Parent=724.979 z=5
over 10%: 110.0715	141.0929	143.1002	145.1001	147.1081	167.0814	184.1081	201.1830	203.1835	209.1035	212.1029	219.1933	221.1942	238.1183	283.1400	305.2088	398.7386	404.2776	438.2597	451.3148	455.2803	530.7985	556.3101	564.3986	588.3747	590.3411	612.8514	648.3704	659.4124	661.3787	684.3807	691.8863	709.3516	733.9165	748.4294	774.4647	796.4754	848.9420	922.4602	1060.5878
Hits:
* [+304.2054]-VADALTNAVAHVDDM[+15.9949]PNALSALSDLHAHK[+304.2054] (confidence 0.99)
Modified residues: an iTRAQ 8-plex tag on the N-terminus, oxidation on M15 and an iTRAQ 8-plex tag on K29
Elemental formula: C142[13C]14H254N44[15N]2O50S
Explained intensity: 75%
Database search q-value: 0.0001
Protein's organism: Homo sapiens
Neutral mass: 3619.859 Da
Stretches of unproven order: A2-D3, T6-A8, V9-H11, P16-A18, S23-D24
Assigned peaks:
mz,ion
110.0715,imm H
184.1081,int PN-CO
209.1035,int AH
212.1029,int PN
283.1400,int PNA
398.7386,y4++
404.2776,b1
451.3148,y1
455.2803,y5++
556.3101,y7++
588.3747,y2
590.3411,b3
612.8514,y8++
648.3704,y9++
659.4124,y3
661.3787,b4
684.3807,b11++
691.8863,y10++
733.9165,b12++
748.4294,y11++
774.4647,b5
796.4754,y4
848.9420,b14++
922.4602,b15++
1060.5878,b8

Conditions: Source organism: Homo sapiens. Sample conditions: material: uterosacral ligament connective tissue. Protease used: trypsin. For these measurements the instrument was Q Exactive.